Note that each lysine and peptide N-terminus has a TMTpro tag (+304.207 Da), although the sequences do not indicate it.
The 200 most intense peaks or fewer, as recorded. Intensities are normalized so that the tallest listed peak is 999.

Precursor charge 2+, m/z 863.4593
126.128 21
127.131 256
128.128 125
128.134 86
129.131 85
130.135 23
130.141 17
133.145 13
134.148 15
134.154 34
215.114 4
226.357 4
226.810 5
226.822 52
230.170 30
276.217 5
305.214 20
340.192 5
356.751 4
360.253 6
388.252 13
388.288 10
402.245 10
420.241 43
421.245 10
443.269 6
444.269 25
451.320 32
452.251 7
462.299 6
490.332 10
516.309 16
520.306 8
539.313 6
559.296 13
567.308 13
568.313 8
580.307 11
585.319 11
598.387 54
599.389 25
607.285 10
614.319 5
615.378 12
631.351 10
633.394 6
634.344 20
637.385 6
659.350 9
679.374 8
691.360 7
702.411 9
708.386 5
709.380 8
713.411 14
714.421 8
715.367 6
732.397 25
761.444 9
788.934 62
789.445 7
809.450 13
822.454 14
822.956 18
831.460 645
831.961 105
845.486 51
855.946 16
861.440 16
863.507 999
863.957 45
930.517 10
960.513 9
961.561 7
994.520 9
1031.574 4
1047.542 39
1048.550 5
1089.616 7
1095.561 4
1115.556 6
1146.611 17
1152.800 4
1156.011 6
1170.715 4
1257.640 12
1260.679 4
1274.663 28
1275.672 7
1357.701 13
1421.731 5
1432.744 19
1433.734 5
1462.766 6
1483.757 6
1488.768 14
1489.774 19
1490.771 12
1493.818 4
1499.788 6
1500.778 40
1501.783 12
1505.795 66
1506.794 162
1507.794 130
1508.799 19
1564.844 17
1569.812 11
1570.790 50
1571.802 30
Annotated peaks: y4 = 402.245; y6 = 631.351; y7 = 732.397; y8 = 861.440; y9 = 960.513; y10 = 1047.542; y11 = 1146.611; y12 = 1274.663; b1 = 452.251; b2 = 580.307; b3 = 679.374; b6 = 994.520; b7 = 1095.561; y2-NH3 = 215.114; y6-NH3 = 614.319; y7-NH3 = 715.367; y12-NH3 = 1257.640; b2-CH4SO = 516.309; b3-CH4SO = 615.378; b4-CH4SO = 702.411; b6-CH4SO = 930.517; b7-CH4SO = 1031.574; b9-CH4SO = 1260.679; precursor-CH4SO++ = 831.460; intact tag = 305.214; tag reporter = 126.128; tag reporter = 127.131; tag reporter = 128.128; tag reporter = 128.134; tag reporter = 129.131; tag reporter = 130.135; tag reporter = 130.141; tag reporter = 133.145; tag reporter = 134.148; tag reporter = 134.154; precursor-CH4SO++ isotope = 831.961; y10 isotope = 1048.550; y12 isotope = 1275.672
Best candidate: M[Oxidation]QVSVETTQGLGR - 90%
PTMs: oxidation on M1; Molecular formula: C65[13C]7H125N19[15N]2O25S; Calculated mass: 1724.9052 Da; Precursor mass error: -0.7 ppm; Intensity explained: 42%; Neutral mass: 1724.904 Da; Order not shown by the fragments: T8-Q9, G10-R13
Another precursor seems to contribute: SQLQTVQGEK (2+), giving y1 = 451.320; b2 = 520.306; y3 = 637.385; b4 = 761.444; b6 = 961.561; b7 = 1089.616

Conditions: Cleavage enzyme: trypsin. Measurements were performed with Orbitrap Fusion Lumos as the instrument.